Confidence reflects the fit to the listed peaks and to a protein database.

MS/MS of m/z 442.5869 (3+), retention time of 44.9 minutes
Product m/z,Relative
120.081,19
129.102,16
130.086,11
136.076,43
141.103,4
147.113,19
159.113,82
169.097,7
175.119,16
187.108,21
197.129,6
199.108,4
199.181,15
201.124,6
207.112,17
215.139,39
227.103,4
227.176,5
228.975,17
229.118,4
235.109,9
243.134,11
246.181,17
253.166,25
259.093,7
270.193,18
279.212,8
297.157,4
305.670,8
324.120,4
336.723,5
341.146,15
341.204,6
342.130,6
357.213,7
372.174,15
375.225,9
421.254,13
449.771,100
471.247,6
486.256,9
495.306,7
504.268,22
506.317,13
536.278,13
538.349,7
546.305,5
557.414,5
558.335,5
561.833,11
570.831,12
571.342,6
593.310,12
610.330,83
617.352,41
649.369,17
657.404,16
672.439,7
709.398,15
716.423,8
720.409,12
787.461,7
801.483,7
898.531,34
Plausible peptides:
* IRPQDVLEEVK [0.99]
Chemical formula: C58H100N16O19; Precursor mass error: +2.9 ppm; Precursor neutral mass: 1324.739 Da
Peak labels: y1-H2O (129.102), y1-NH3 (130.086), y1 (147.113), b3-H2O++ (175.119), y2 (246.181), b2-NH3 (253.166), b2 (270.193), b5-NH3++ (297.157), b5++ (305.670), int. PQD (341.146), y3-H2O (357.213), y3 (375.225), y8-H2O++ (471.247), y4-H2O (486.256), b4 (495.306), y4 (504.268), b5-NH3 (593.310), b5 (610.330), y5 (617.352), b6 (709.398), y6 (716.423)

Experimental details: The protease used was trypsin. Setup: Orbitrap Exploris 480, HCD.